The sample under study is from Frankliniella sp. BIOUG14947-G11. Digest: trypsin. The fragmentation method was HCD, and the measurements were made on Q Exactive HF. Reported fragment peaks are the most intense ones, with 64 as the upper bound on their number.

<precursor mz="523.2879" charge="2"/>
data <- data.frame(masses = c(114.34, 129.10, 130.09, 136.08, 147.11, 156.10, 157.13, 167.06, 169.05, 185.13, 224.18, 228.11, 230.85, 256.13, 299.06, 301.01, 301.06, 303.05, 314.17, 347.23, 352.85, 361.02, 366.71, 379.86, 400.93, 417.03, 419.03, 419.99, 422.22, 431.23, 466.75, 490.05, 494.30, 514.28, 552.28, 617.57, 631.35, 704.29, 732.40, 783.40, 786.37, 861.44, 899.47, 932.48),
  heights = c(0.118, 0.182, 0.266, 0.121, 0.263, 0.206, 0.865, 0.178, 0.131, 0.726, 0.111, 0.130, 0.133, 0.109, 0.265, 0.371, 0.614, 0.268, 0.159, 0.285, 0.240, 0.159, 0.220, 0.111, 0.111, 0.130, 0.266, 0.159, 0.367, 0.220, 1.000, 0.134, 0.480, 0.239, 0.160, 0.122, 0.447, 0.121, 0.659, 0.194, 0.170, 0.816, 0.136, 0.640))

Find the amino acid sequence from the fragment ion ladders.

Neutral precursor mass: 1044.561 Da, from m/z 523.2879 at charge 2+.

From the C-terminus, the y series, with water plus one proton (19.018) as its origin:
y1 147.11: +128.09 = K
y(n) 347.23: +200.12 = a mass that would fit L/I + S, or T + V
y(n) 494.30: +147.07 = F
y(n) 631.35: +137.05 = H
y(n) 732.40: +101.05 = T
y(n) 861.44: +129.04 = E
y(n) 932.48: +71.04 = A
From the last y ion to the whole peptide (MH+): 113.09 = L/I

b series read N-terminus first; origin at a proton (1.007):
b2 185.13: +184.12 = a mass that would fit A + L/I
b3 314.17: +129.04 = E
b5 552.28: +238.11 = a mass that would fit H + T
b(n) 899.47: +347.19 = a gap of unknown composition
Beyond the last b ion, up to the whole peptide (MH+, less water): 128.09 = K

Sequence with mass gaps: LAETHF{200.12}K. L stands for leucine or isoleucine, which have the same mass.

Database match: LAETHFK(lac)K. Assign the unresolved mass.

- K(lac): calculated 200.116, observed 200.12
The peptide's calculated mass is 1044.560 Da.

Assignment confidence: 0.90
Ions assigned:
129.10 y(1)-H2O
130.09 y(1)-NH3
147.11 y(1)
157.13 a(2)
185.13 b(2)
314.17 b(3)
347.23 y(2)
366.71 y(5)^2+
422.22 y(6)-H2O^2+
431.23 y(6)^2+
466.75 y(7)^2+
494.30 y(3)
514.28 prec-H2O^2+
552.28 b(5)
631.35 y(4)
732.40 y(5)
861.44 y(6)
899.47 b(7)
932.48 y(7)